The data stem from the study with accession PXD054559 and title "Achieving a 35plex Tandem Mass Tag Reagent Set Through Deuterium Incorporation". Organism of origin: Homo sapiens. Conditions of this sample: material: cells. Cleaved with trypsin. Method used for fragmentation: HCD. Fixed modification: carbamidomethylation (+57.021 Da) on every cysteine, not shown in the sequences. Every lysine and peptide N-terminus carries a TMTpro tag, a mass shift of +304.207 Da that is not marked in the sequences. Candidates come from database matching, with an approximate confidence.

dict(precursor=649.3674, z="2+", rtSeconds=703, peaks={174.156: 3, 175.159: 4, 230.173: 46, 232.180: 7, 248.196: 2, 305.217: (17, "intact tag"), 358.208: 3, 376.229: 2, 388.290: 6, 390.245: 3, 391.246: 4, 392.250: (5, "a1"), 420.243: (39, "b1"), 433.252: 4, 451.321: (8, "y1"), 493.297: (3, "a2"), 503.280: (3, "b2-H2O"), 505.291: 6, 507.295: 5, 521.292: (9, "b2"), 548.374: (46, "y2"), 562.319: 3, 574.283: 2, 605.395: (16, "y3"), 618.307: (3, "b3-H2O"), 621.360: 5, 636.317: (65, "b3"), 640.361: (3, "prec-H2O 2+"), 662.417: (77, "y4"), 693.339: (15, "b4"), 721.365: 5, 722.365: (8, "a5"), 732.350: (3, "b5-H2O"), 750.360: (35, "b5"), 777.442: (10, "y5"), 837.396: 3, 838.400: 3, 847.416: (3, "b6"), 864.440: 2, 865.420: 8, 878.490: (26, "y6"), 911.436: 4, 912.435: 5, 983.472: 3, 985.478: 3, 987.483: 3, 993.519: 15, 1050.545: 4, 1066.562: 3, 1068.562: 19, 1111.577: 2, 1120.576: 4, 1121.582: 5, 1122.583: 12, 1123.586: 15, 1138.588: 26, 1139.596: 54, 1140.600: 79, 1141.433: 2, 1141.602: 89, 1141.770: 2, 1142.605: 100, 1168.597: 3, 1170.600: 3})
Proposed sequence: DTDGGPK (confidence 0.99)
Chemical formula: C43[13C]14H94N10[15N]4O19
Calculated monoisotopic mass: 1296.7171 Da
Backbone bonds with an ion: 6 of 6
Protein's organism: Homo sapiens
Neutral mass: 1296.720 Da
Residues the ladder does not order: none